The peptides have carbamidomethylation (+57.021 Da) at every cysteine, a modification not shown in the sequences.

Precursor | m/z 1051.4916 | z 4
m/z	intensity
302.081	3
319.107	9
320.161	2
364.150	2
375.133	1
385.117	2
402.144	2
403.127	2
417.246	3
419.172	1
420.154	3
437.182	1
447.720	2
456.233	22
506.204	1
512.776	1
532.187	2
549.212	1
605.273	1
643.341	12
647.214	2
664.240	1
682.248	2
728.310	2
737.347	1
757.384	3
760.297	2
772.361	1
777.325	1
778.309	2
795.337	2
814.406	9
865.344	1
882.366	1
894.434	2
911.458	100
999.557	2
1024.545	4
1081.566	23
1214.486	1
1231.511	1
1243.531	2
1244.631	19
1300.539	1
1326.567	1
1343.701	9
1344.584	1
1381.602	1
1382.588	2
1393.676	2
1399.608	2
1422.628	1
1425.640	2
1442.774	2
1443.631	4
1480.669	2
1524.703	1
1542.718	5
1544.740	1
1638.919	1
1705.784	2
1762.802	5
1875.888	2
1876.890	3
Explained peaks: 417.246 = y3 +LER, 643.341 = y5 +PE, 757.384 = y6 +N, 814.406 = y7 +G, 911.458 = y8 +P, 456.233 = y8++, 1024.545 = y9 +I, 512.776 = y9++, 1081.566 = y10 +G, 1244.631 = y11 +Y, 1343.701 = y12 +V, 1442.774 = y13 +V, 1393.676 = y24++, 319.107 = b3 +NGM[+15.9949], 420.154 = b4 +T, 682.248 = b6 +FD, 795.337 = b7 +L, 882.366 = b8 +S, 1231.511 = b10 +WY, 894.434 = y8-NH3, 447.720 = y8-NH3++, 302.081 = b3-NH3, 402.144 = b4-H2O, 403.127 = b4-NH3, 549.212 = b5-H2O, 664.240 = b6-H2O, 777.325 = b7-H2O, 778.309 = b7-NH3, 865.344 = b8-NH3, 1214.486 = b10-NH3, 1300.539 = b11-H2O, 1399.608 = b12-H2O, 320.161 = VYG internal, 364.150 = TFD internal, 419.172 = SWY-H2O internal, 437.182 = SWY internal, 728.310 = PKEEED internal
Peptide: NGM[+15.9949]TFDLSWYSVPKEEEDKEEETVVYGIPGNPELER
Conf.: fairly confident
Competing matches: none found
Elemental formula: C185H276N44O66S
Bond coverage: 17 of 35
Source protein: DUF1911 domain-containing protein (Cthe_2855, A3DJC5)
Protein positions: 247-282
Species: Acetivibrio thermocellus
Precursor neutral mass: 4201.937 Da
Order taken from the database: N1-M3, F5-D6, W9-Y10, S11-V12, P13-T23, P32-E33, L34-R36

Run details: Sample conditions: organism: SEM1b microbial consortium (Ruminiclostridium thermocellum, Coprothermobacter proteolyticus, Methanothermobacter thermautotrophicus and others); material: cells from culture; medium: spruce cellulose medium; time: 23 h. Digestion was done with trypsin. Fragmentation was carried out by HCD, with Q Exactive as the instrument.